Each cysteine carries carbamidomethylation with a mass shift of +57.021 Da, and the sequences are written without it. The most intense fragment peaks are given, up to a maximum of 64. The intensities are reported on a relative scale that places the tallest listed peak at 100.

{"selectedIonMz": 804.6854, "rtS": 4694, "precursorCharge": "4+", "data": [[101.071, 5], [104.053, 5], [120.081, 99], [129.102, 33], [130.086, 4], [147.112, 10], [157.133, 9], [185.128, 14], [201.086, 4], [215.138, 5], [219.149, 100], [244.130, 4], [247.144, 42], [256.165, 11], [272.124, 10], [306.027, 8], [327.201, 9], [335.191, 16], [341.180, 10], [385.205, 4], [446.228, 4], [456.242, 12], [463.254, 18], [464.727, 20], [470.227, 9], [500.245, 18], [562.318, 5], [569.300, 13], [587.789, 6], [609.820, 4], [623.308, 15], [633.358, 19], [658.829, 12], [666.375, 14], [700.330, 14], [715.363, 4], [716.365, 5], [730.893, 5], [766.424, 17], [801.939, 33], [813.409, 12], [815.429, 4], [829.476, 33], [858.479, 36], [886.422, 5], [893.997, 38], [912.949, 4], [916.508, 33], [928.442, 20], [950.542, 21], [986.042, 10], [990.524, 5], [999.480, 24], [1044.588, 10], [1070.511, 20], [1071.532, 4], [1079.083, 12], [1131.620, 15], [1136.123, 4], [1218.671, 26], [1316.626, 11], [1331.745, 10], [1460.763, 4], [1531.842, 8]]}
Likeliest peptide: VFPDKEVMLDAALALAAEISSKSPVAVQSTK
Conf.: 0.99
Formula: C143H239N35O46S
Intensity explained: 86%
Backbone bonds with an ion: 23 of 30
Protein: Delta(3,5)-Delta(2,4)-dienoyl-CoA isomerase, mitochondrial (ECH1, Q13011)
Protein positions: 246-276
Species: Homo sapiens
Annotated peaks: 101.071 -> immonium Q; 104.053 -> immonium M; 120.081 -> immonium F; 129.102 -> y1-H2O; 130.086 -> y1-NH3; 147.112 -> y1; 157.133 -> AL-CO internal; 185.128 -> AL internal; 201.086 -> AE internal; 219.149 -> a2; 244.130 -> DK internal; 247.144 -> b2; 256.165 -> AAL internal; 272.124 -> AAE internal; 327.201 -> AALA internal; 335.191 -> y3; 341.180 -> PDK internal; 385.205 -> LAAE internal; 446.228 -> y4-NH3; 463.254 -> y4; 464.727 -> b8-H2O++; 562.318 -> y5; 569.300 -> b5-H2O; 587.789 -> b10++; 623.308 -> b11++; 633.358 -> y6; 658.829 -> b12++; 666.375 -> y13++; 700.330 -> PDKEVM internal; 715.363 -> b13++; 716.365 -> b6; 730.893 -> y14++; 766.424 -> y15++; 801.939 -> y16++; 815.429 -> b7; 829.476 -> y8; 858.479 -> y17++; 893.997 -> y18++; 916.508 -> y9; 928.442 -> b8-H2O; 950.542 -> y19++; 986.042 -> y20++; 990.524 -> y29+++; 1044.588 -> y10; 1079.083 -> y22++; 1131.620 -> y11; 1218.671 -> y12; 1331.745 -> y13; 1531.842 -> y15

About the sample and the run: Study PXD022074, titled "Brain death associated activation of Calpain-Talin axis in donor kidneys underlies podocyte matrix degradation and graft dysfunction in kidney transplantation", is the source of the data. The biological source of the sample is Homo sapiens. Conditions of this sample: run type: fraction series; material: kidney cortex biopsy, pooled; fraction: gel slice 17. Digested with trypsin. The spectra were recorded on Q Exactive HF.